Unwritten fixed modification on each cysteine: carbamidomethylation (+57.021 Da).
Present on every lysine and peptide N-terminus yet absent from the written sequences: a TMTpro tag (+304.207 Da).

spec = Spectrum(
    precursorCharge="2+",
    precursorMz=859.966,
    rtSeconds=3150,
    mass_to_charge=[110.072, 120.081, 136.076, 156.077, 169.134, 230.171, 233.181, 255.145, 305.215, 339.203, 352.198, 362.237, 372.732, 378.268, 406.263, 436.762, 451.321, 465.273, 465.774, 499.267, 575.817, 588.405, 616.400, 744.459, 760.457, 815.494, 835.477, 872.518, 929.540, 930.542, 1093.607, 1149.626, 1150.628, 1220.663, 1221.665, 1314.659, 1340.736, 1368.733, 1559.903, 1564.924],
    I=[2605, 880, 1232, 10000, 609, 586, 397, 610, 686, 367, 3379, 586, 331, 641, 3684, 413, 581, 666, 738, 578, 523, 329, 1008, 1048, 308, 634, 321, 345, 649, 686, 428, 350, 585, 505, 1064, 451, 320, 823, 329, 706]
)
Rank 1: TPIQAGGYGAFPVH
How sure: 0.99
Molecular formula: C74[13C]7H120N18[15N]2O21; Explained intensity: 74%; Bond coverage: 11 of 13; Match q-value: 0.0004; Source protein: Serine/threonine-protein kinase B-raf (BRAF, P15056); Residues: 753-766; Protein's organism: Homo sapiens; Observed mass: 1717.917 Da
Fragment matches: {"imm. H": 110.072, "imm. F": 120.081, "imm. Y": 136.076, "y(1)": 156.077, "y(2)": 255.145, "whole tag": 305.215, "int(PIQ)": 339.203, "y(3)": 352.198, "a(1)": 378.268, "b(1)": 406.263, "y(4)": 499.267, "a(3)": 588.405, "b(3)": 616.400, "b(4)": 744.459, "b(5)": 815.494, "b(6)": 872.518, "b(7)": 929.540, "b(7)+i": 930.542, "b(9)": 1149.626, "b(10)": 1220.663}

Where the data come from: The sample was prepared from Homo sapiens. Experimental condition: material: cells; health: childhood B cell precursor acute lymphoblastic leukemia; extract: soluble protein after heat treatment; fraction: 55. The proteins underwent trypsin digestion. Note that the data were acquired on Q Exactive HF with HCD fragmentation.